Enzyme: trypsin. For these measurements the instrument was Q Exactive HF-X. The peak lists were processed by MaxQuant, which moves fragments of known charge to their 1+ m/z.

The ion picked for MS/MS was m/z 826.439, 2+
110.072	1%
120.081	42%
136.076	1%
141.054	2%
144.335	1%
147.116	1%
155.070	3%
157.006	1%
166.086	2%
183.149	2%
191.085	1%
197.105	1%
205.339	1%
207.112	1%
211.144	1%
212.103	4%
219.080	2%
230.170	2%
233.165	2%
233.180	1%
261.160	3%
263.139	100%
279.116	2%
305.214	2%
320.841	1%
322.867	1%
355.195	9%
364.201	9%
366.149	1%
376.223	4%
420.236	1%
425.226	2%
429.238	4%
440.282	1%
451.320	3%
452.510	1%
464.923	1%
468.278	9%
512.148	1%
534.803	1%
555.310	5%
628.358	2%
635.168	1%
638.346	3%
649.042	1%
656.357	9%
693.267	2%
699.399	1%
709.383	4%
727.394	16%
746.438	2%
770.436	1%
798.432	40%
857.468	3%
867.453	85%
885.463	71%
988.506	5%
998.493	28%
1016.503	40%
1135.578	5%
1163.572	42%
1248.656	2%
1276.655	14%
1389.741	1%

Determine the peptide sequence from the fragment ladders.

Precursor record: m/z 826.439 | charge 2+ | neutral mass 1650.863 Da.

The y ladder begins at 19.018 (water plus a proton) and is read from the C-terminus:
y1 166.086: +147.068 = F
y2 263.139: +97.053 = P
y3 376.223: +113.084 = L/I
What is left from the last y ion to MH+: 1275.65 = residues not identified by this step

b ions read from the N-terminal end; the starting point is a proton (1.007):
b1 468.278: +467.271 = Y with the terminal +304.21
b2 555.310: +87.032 = S
b3 656.357: +101.047 = T
b4 727.394: +71.037 = A
b5 798.432: +71.038 = A
b6 885.463: +87.031 = S
b7 1016.503: +131.040 = M
b8 1163.572: +147.069 = F
b9 1276.655: +113.083 = L/I
b10 1389.741: +113.086 = L/I
Taking water and the last b ion from MH+ leaves 244.12 = tentatively F + P, or L/I + M, order unknown

The peptide that matches is [+304.2071]-YSTAASMFLLPF, with a calculated mass of 1650.865 Da. The steps do not tell L from I, so the letters chosen there are not shown by the ladders.

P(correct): 99%
Fragment matches:
263.139 → y2+
867.453 → b6-H2O+
885.463 → b6+
120.081 → immonium F
1163.572 → b8+
798.432 → b5+
1016.503 → b7+
998.493 → b7-H2O+
727.394 → b4+
1276.655 → b9+
656.357 → b3+
468.278 → b1+
1135.578 → a8+
555.310 → b2+
988.506 → a7+
376.223 → y3+
709.383 → b4-H2O+
857.468 → a6+
638.346 → b3-H2O+
261.160 → internal FL
305.214 → whole tag
1248.656 → a9+
233.165 → internal FL-CO
628.358 → a3+
166.086 → y1+
219.080 → internal SM
183.149 → internal LP-CO
279.116 → internal MF
1389.741 → b10+
440.282 → a1+
699.399 → a4+
191.085 → internal SM-CO
136.076 → immonium Y
770.436 → a5+
366.149 → internal SMF
211.144 → internal LP